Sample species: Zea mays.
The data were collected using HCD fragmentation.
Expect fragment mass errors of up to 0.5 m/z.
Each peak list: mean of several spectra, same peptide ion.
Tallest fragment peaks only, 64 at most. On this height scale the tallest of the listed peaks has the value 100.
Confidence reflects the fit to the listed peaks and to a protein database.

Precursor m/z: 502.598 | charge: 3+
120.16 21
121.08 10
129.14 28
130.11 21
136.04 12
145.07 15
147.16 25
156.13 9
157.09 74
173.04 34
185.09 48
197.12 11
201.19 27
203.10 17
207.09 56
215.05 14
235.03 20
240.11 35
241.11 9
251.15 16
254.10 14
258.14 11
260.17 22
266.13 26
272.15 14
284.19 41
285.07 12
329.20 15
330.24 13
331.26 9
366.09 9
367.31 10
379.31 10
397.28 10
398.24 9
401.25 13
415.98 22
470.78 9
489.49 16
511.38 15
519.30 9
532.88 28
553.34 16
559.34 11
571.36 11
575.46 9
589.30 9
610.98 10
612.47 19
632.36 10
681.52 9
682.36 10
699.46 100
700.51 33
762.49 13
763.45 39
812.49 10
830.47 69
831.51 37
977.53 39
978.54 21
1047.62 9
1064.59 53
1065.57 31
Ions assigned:
y1 147.16
y2 284.19
y3 397.28
y4 511.38
y5 612.47
y6 699.46
y7 830.47
y7^2+ 415.98
y8 977.53
y9 1064.59
y9^2+ 532.88
y10^2+ 589.30
y12^2+ 681.52
b2 145.07
b3 258.14
b4 329.20
y1-H2O 129.14
y3-H2O 379.31
y6-NH3 682.36
y7-H2O 812.49
b3-H2O 240.11
y8^2+ or b10-H2O^2+ 489.49
Imm-F 120.16
y6 13C 700.51
y7 13C 831.51
y8 13C 978.54
y9 13C 1065.57
Proposed peptide: GSIALSFMSTNLHK
Probability correct: 0.99
Also possible: -
Chemical formula: C66H108N18O20S
Explained intensity: 52%
Order not fixed by the main ion series: G1-S2